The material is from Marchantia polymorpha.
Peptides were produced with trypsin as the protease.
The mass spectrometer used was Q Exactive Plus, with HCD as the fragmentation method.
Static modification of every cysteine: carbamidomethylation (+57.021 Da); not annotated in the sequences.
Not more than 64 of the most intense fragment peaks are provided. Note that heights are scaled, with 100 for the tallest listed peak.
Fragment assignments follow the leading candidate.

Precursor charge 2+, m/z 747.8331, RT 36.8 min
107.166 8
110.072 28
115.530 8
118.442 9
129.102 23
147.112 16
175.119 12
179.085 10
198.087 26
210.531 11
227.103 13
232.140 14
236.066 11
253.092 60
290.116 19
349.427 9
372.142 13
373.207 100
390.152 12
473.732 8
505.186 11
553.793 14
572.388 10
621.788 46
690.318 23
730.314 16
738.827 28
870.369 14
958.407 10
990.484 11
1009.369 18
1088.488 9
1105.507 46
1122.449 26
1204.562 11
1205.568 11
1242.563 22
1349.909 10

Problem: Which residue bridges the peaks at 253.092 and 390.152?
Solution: They sit 137.060 apart, and that matches histidine (H) (residue mass 137.059).

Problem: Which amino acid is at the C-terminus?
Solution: K, that is, lysine.

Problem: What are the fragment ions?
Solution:
mz,ion
147.112,y1+ +K
373.207,y3+ +PE
990.484,y8+
1105.507,y9+ +D
1242.563,y10+ +H
621.788,y10++
690.318,y11++ +H
253.092,b2+ +DH
390.152,b3+ +H
1009.369,b8+
1122.449,b9+ +L
129.102,y1-H2O+
1088.488,y9-NH3+
372.142,b3-H2O+
738.827,prec-H2O++
227.103,internal PE
110.072,imm(H)

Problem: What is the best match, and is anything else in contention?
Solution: DHHDNFDQLPEK
Certainty: 0.99

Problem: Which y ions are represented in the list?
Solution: y1, y3, y8, y9, y10 and y11.